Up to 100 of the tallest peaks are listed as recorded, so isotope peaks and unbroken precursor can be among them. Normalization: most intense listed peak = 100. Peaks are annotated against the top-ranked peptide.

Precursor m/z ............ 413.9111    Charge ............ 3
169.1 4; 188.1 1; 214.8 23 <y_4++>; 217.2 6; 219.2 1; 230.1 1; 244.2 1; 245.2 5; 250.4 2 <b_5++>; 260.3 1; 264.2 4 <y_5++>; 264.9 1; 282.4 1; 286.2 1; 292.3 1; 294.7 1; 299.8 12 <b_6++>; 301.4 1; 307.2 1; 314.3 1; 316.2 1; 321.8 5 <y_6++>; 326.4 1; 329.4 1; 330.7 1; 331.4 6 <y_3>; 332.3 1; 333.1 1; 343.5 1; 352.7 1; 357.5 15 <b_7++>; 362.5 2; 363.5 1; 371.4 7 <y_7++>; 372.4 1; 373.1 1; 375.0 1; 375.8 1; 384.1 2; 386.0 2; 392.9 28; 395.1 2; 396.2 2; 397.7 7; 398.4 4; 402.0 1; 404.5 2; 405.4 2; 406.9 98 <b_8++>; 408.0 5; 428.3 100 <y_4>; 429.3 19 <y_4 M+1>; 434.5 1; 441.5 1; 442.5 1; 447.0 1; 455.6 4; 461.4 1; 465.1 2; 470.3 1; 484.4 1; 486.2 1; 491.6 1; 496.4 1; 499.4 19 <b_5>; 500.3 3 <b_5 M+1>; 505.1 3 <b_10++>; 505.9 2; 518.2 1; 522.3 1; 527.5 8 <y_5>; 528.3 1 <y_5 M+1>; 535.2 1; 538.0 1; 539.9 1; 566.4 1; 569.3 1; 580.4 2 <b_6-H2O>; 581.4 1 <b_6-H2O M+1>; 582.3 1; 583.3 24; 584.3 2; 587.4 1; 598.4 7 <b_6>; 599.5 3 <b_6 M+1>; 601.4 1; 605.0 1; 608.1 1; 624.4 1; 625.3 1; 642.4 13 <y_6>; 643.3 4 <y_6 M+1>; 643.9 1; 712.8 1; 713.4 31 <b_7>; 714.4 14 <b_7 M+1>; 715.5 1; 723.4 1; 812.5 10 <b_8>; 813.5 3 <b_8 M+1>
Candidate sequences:
- RTGAIVDVPVGR (confidence 99%)
Modified residues: none
Theoretical neutral mass: 1238.7095 Da
Error: +1.6 ppm
Share of listed intensity explained: 73%
Cleavages seen: 6 of 11
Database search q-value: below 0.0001
Measured neutral mass: 1238.711 Da
Residues whose order the peaks leave open: R1-I5, G11-R12

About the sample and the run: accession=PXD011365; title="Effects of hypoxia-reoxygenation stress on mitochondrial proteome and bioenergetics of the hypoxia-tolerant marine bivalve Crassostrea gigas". The sample is from Magallana gigas. The peptides result from digestion with trypsin. MS2 resolution: low (0.5 m/z tolerance).